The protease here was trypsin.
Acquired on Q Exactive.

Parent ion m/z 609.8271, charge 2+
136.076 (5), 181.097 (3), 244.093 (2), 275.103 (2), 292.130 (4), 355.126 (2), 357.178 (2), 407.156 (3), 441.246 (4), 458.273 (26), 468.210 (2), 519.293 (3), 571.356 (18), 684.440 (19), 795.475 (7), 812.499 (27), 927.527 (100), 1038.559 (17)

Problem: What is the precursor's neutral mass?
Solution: With 1.00728 as the proton mass, (m/z − 1.00728) × 2 = 1217.640 Da.

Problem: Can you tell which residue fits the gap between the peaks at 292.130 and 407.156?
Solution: A gap of 115.026 fits aspartate (D), residue mass 115.027.

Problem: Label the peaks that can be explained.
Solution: {"immonium Y": 136.076, "int QD": 244.093, "b2-NH3": 275.103, "b2": 292.130, "int DQL": 357.178, "b3": 407.156, "y4-NH3": 441.246, "y4": 458.273, "y9-H2O^2": 519.293, "y5": 571.356, "y6": 684.440, "y7-NH3": 795.475, "y7": 812.499, "y8": 927.527, "y9-NH3": 1038.559}

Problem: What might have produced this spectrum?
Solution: YQDQLLPVSR [99%]

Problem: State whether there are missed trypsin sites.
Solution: No missed cleavages.

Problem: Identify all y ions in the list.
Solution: y4, y5, y6, y7 and y8.

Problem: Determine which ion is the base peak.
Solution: The m/z 927.527 peak is y8, meaning the last 8 residues (DQLLPVSR), charge 1+.

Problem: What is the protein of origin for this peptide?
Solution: Tryptase beta-2 (TPSB2, P20231), residues 97 to 106 (other genes whose proteins hold it: 2).